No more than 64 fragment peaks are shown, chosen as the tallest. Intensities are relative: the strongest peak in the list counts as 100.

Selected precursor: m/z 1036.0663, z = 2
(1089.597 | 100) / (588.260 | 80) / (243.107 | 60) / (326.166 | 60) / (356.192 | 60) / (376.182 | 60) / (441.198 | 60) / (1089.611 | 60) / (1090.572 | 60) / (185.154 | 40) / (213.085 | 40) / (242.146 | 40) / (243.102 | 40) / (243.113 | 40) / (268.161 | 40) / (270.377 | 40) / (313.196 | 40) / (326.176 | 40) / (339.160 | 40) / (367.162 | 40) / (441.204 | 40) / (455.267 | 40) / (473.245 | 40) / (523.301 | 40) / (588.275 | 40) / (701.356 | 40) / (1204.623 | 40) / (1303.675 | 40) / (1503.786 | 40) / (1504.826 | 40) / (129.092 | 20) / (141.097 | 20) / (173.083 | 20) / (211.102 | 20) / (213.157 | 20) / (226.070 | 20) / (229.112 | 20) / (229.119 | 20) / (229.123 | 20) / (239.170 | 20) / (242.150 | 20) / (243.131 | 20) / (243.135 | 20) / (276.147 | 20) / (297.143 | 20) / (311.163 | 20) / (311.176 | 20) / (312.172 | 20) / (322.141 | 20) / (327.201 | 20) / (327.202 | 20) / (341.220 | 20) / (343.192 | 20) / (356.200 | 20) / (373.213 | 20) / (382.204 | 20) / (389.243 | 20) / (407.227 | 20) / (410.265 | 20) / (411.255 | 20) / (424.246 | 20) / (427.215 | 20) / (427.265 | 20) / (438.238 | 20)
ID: VLNAGLAEVDPDLFDIIEK (0.90)
Formula: C94H151N21O31 | Monoisotopic mass: 2070.0885 Da | Precursor error: +14.3 ppm | Share of listed intensity explained: 16% | Backbone bonds with an ion: 8 of 18 | Species: Chlamydomonas reinhardtii | Precursor neutral mass: 2070.118 Da
What each peak is:
* 213.16 = b2
* 327.20 = b3
* 389.24 = y3
* 438.24 = b5-NH3
* 455.27 = b5
* 1089.60 = y9
* 1204.62 = y10
* 1303.68 = y11
* 1503.79 = y13

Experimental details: Species sampled: Chlamydomonas reinhardtii. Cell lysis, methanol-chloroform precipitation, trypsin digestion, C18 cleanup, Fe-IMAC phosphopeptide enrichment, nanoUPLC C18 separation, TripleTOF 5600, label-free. Proteins were subjected to digestion with trypsin. The data come from TripleTOF 5600.